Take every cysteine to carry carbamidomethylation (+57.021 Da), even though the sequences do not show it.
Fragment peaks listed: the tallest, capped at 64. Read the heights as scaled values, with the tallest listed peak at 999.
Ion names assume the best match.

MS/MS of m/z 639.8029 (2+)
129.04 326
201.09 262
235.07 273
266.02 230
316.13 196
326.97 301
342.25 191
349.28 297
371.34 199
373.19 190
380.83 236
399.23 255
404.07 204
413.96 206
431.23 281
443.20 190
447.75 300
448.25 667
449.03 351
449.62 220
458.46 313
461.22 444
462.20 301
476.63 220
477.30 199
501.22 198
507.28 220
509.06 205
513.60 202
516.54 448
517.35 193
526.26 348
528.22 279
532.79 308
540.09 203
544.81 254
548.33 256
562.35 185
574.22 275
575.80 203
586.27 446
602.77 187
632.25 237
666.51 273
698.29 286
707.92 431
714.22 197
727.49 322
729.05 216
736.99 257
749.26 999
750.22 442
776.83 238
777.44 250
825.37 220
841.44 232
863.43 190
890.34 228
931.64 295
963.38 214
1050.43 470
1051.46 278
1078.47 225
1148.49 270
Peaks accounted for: y4+ at 448.25 | y7+ +GED at 749.26 | y9+ +TI at 963.38 | y10+ +S at 1050.43 | y11++ +P at 574.22 | b3+ +MPS at 316.13 | y4-NH3+ at 431.23 | b4-H2O+ at 399.23 | b7-H2O+ at 698.29 | a2+ at 201.09 | y7+ isotope at 750.22 | y10+ isotope at 1051.46
Plausible peptides:
1) MPSTIGEDSVSR (confident)
Calculated mass: 1277.5922 Da
Precursor mass error: -0.7 ppm
Matched intensity: 26%
Observed mass: 1277.591 Da
Residues the ladder does not order: T4-I5, G6-D8, S9-R12

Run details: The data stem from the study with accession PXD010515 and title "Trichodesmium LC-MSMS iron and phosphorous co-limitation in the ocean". In terms of species, the sample is from Trichodesmium erythraeum IMS101. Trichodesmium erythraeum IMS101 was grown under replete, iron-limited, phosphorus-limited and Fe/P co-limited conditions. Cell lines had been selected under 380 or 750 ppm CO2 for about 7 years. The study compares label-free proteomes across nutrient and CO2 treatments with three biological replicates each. Sample details: strain: IMS101. Digest: trypsin. Instrument | Orbitrap Fusion. MS2 resolution: low (0.5 m/z tolerance).